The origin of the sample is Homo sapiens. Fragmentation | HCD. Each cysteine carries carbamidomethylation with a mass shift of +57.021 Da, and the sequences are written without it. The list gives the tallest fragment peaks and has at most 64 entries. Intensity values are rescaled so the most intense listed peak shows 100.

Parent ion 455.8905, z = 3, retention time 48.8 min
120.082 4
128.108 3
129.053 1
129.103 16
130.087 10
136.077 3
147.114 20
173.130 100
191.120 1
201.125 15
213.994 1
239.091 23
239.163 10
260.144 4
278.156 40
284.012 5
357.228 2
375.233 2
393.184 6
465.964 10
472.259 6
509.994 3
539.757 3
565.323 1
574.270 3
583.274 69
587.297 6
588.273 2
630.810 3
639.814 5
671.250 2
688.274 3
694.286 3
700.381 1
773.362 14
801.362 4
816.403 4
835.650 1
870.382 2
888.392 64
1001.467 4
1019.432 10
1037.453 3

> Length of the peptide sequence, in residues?
11 residues long.

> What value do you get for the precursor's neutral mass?
With 1.00728 as the proton mass, (m/z − 1.00728) × 3 = 1364.650 Da.

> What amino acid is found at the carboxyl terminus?
K (lysine).

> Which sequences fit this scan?
SLSIRDWDDMK
Confidence: 0.99
Next best: none found

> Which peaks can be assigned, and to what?
129.10 -> y1-H2O; 130.09 -> y1-NH3; 147.11 -> y1; 173.13 -> a2; 201.13 -> b2; 260.14 -> y2-H2O; 278.16 -> y2; 357.23 -> int. SIR; 393.18 -> y3; 472.26 -> int. SIRD; 539.76 -> y8^2+; 574.27 -> y9-H2O^2+; 583.27 -> y9^2+; 630.81 -> y10-H2O^2+; 639.81 -> y10^2+; 694.29 -> y5

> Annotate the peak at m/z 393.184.
The ion y3 accounts for m/z 393.184: the last 3 residues (DMK), charge 1+.

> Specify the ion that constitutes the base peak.
The annotation at m/z 173.130 is a2, which stands for the first 2 residues (SL), charge 1+, minus CO.

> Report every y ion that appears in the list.
y1, y2, y3, y5, y8, y9 and y10.